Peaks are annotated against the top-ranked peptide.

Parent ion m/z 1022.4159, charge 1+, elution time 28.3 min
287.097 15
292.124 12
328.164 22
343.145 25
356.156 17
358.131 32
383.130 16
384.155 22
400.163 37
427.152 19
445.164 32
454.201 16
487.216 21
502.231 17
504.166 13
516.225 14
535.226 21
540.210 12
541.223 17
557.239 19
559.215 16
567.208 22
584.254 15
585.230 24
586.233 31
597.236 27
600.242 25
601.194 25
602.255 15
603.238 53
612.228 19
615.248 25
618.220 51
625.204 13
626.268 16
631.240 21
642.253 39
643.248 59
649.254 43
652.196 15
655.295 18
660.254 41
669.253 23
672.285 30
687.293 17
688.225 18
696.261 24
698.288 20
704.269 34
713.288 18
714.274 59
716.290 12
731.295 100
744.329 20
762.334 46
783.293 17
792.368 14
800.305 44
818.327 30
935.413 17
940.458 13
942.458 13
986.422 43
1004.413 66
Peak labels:
292.124	y2 +SW
649.254	y6
762.334	y7 +I
603.238	b5
660.254	b6 +G
731.295	b7 +A
818.327	b8 +S
631.240	y6-H2O
744.329	y7-H2O
585.230	b5-H2O
642.253	b6-H2O
713.288	b7-H2O
714.274	b7-NH3
800.305	b8-H2O
1004.413	parent-H2O
287.097	internal NDG
358.131	internal NDGA
Possible identities: {"EMINDGASW": 0.99}
Mods: none | Theoretical neutral mass: 1021.4175 Da | Precursor mass error: -8.7 ppm | Bond coverage: 6 of 8 | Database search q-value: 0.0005 | Source protein: Recombining binding protein suppressor of hairless (RBPJ, Q06330) | Residues: 320-328 | Residues whose order the peaks leave open: E1-M2, N4-D5

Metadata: The origin of the sample is Homo sapiens. There was no protease digestion in this experiment. The mass spectrometer was Bruker Daltonics timsTOF series.